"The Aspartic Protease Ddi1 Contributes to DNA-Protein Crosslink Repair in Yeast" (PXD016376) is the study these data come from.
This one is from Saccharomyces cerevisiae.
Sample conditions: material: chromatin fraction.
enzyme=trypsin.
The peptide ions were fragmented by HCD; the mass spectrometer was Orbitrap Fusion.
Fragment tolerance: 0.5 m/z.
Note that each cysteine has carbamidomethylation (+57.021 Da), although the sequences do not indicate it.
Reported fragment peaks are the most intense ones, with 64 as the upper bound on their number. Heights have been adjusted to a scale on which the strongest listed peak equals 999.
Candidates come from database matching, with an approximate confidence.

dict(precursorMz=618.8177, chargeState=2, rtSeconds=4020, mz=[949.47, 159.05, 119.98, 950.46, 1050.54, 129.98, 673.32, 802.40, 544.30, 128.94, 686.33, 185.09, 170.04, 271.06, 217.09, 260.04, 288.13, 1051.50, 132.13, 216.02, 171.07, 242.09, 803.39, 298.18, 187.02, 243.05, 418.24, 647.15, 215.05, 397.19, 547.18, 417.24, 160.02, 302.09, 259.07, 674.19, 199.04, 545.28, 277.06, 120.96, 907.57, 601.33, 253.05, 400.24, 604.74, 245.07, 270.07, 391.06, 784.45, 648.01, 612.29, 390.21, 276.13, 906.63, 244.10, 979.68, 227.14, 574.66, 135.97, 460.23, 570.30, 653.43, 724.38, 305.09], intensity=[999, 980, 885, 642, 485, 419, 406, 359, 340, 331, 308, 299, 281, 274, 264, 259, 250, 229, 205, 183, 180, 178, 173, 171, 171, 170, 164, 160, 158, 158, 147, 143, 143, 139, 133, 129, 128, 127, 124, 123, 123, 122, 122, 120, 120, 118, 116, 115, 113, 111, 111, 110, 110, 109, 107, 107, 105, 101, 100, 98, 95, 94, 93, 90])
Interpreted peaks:
- 119.98: imm F
- 185.09: y1
- 260.04: a2
- 270.07: b2-18
- 288.13: b2
- 298.18: y2
- 397.19: y3
- 417.24: b3-18
- 544.30: y4
- 545.28: y4 M+1
- 673.32: y5
- 674.19: y5 M+1
- 802.40: y6
- 803.39: y6 M+1
- 949.47: y7
- 950.46: y7 M+1
- 1050.54: y8
- 1051.50: y8 M+1
First choice: WTFEEFVLR[Label:13C(6)15N(4)] (high)
Formula: C54[13C]6H83N9[15N]4O15 | Backbone bonds with an ion: 8 of 8 | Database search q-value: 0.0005 | Species: Saccharomyces cerevisiae | Observed mass: 1235.621 Da | Stretches of unproven order: none